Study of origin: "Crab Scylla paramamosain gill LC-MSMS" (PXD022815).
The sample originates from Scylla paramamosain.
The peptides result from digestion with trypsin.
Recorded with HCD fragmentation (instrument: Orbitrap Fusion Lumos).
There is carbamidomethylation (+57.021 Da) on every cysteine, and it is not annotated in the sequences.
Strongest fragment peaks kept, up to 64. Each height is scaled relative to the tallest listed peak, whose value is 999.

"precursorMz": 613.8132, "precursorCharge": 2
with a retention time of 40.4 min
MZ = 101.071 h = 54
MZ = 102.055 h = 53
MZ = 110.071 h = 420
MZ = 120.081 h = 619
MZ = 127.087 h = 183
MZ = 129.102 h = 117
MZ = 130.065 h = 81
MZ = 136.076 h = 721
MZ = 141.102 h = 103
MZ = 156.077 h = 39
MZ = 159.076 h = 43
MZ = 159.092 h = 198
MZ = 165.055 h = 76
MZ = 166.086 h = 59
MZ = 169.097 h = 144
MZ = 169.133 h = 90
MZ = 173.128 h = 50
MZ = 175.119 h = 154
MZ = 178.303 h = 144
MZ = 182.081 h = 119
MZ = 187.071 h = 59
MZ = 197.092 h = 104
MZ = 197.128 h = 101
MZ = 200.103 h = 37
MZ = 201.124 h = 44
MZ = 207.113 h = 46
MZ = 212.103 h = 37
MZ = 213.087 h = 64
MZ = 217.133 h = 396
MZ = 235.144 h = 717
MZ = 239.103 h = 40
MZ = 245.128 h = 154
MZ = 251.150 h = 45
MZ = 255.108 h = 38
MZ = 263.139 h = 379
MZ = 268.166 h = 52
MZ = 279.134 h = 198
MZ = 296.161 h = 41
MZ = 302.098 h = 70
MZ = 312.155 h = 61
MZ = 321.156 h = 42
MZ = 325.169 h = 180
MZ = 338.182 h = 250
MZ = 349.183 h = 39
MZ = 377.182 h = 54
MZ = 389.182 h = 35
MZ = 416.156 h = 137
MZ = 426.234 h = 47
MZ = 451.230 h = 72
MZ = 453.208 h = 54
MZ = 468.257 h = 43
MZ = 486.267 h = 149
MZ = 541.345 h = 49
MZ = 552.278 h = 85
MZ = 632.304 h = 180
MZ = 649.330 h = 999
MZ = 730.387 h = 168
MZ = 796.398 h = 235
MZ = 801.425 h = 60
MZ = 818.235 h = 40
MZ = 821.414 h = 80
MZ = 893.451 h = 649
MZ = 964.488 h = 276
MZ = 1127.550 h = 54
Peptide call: VYAPFPVDRY
Confidence in the match: firm
PTMs: none; Share of listed intensity explained: 62%; From protein: Uncharacterized protein (D2DSY8); Residues: 9-18; Taxon: Scylla paramamosain
Assigned peaks: [(182.081, "y1"), (338.182, "y2"), (453.208, "y3"), (552.278, "y4"), (649.330, "y5"), (325.169, "y5++"), (796.398, "y6"), (893.451, "y7"), (964.488, "y8"), (1127.550, "y9"), (263.139, "b2"), (321.156, "y2-NH3"), (632.304, "y5-NH3"), (245.128, "b2-H2O"), (235.144, "a2"), (141.102, "internal AP-CO"), (169.097, "internal AP"), (169.133, "internal PV-CO"), (197.128, "internal PV"), (312.155, "internal PVD"), (468.257, "internal PVDR"), (120.081, "imm. F"), (136.076, "imm. Y")]